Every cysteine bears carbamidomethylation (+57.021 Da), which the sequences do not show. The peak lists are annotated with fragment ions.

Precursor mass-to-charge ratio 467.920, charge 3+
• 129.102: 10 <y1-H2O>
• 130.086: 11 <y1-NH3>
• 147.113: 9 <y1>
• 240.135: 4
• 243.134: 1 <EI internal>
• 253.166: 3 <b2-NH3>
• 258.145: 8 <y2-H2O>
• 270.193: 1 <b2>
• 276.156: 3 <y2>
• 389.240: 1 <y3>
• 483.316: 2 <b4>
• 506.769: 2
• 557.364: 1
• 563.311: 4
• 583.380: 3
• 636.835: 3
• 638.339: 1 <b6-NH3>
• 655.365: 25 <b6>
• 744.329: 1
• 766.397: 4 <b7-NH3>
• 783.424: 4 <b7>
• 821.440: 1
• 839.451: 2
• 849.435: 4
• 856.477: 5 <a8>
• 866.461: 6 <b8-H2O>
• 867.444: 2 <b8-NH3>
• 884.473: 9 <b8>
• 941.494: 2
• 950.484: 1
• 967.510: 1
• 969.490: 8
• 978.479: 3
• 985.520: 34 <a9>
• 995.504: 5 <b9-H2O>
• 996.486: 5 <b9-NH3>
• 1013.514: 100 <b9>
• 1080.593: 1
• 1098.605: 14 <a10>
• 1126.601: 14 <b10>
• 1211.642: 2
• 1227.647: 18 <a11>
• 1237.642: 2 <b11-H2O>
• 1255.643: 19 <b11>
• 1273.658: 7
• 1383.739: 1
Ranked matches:
1. LRGRGDQTEIEK: 99%
Mods: none
Theoretical neutral mass: 1400.7372 Da
Explained intensity: 86%
Stretches of unproven order: L1-R2, G3-R4, G5-D6

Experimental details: The biological material was derived from Caenorhabditis elegans. Conditions of this sample: strain: syp-4::ha(ie29); gfp::cosa-1(meIs8); genotype: HA-tagged SYP-4, GFP-tagged COSA-1; material: meiotic nuclei from germline; time: young adult (48 hours after L1); medium: peptone-enriched nematode growth medium with E. coli OP50; treatment: bait: anti-HA antibody (SYP-4::HA); extract: anti-HA immunoprecipitation, in-gel digestion. Proteolysis was carried out with chymotrypsin.